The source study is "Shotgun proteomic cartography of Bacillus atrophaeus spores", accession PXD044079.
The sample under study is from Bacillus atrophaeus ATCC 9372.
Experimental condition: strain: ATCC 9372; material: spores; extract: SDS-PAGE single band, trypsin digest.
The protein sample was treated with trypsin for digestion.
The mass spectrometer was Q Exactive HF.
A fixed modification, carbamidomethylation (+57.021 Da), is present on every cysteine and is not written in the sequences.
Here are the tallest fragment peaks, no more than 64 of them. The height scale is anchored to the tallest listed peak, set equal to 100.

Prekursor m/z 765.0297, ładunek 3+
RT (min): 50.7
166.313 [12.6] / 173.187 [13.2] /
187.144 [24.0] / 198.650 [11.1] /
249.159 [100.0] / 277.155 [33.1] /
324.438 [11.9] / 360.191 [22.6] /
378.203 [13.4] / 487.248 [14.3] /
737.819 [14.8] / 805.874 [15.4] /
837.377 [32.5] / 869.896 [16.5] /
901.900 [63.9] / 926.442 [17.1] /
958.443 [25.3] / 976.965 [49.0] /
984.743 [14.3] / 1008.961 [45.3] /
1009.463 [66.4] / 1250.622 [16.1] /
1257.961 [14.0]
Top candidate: YLTIEAQGIREHDSEM[Oxidation]QEK
Match confidence: high, 90%
Formula: C96H153N27O36S | Calculated mass: 2292.0692 Da | Precursor mass error: -0.9 ppm | Matched intensity: 79% | Bond coverage: 6 of 18 | Source protein: Germination protease (gpr, A0ABM5LZ34) | Location: 70-88 | Protein's organism: Bacillus atrophaeus | Order not shown by the fragments: Y1-L2, A6-Q7, G8-Q17, E18-K19
Peak labels:
ion	m/z
y12(2+)	737.819
y14(2+) +AQ	837.377
y15(2+) +E	901.900
y16(2+) +I	958.443
y17(2+) +T	1008.961
b2 +YL	277.155
b3 +T	378.203
b17(2+)	1009.463
y4-CH4SO	487.248
y15-CH4SO(2+)	869.896
y16-CH4SO(2+)	926.442
y17-CH4SO(2+)	976.965
b3-H2O	360.191
a2	249.159